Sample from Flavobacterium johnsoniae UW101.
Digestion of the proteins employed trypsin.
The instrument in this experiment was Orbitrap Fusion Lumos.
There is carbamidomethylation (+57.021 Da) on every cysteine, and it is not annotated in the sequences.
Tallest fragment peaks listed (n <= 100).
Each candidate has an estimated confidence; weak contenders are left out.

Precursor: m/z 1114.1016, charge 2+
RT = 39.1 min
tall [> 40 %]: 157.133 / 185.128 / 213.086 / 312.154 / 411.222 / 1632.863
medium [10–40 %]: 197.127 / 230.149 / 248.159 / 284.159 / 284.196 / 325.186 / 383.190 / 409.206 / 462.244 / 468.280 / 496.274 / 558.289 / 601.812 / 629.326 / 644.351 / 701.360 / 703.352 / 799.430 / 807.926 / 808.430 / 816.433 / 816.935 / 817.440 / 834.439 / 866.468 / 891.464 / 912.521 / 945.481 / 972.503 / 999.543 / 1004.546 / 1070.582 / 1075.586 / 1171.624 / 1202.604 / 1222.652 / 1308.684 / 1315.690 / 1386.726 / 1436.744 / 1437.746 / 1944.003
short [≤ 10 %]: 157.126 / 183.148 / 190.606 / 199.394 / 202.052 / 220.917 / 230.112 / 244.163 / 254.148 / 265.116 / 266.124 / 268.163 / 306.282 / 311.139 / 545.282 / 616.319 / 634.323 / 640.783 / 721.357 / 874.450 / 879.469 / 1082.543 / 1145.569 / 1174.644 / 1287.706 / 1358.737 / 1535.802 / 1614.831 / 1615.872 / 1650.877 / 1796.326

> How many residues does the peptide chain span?
Peptide length = 22 residues.

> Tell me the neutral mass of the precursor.
Taking the proton mass 1.00728 off the m/z and then multiplying by 2 gives 2226.189 Da.

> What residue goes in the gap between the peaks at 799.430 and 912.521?
For a gap of 113.091, the match is leucine or isoleucine (L/I), with residue mass 113.084.

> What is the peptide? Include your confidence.
AIVPDVPVGAHTASLGLAFYTK, secure, 99%

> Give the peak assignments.
y(2) (248.159), y(3) (411.222), y(4) (558.289), y(5) (629.326), y(7) (799.430), y(8) (912.521), y(9) (999.543), y(10) (1070.582), y(11) (1171.624), y(12) (1308.684), y(14) (1436.744), y(15) (1535.802), y(16) (1632.863), y(16)++ (816.935), y(17)++ (866.468), y(19) (1944.003), y(19)++ (972.503), b(2) (185.128), b(3) (284.196), b(5) (496.274), b(14) (1315.690), y(2)-H2O (230.149), y(16)-H2O++ (807.926), y(16)-NH3++ (808.430), a(2) (157.133), a(5) (468.280), a(14) (1287.706), internal VP (197.127), internal PD (213.086), internal PVG (254.148), internal YT (265.116), internal GAH (266.124), internal FY (311.139), internal VPD (312.154), internal PVGA (325.186), internal PDVP (409.206), internal PVGAH (462.244), y(16)++ isotope (817.440), y(14) isotope (1437.746)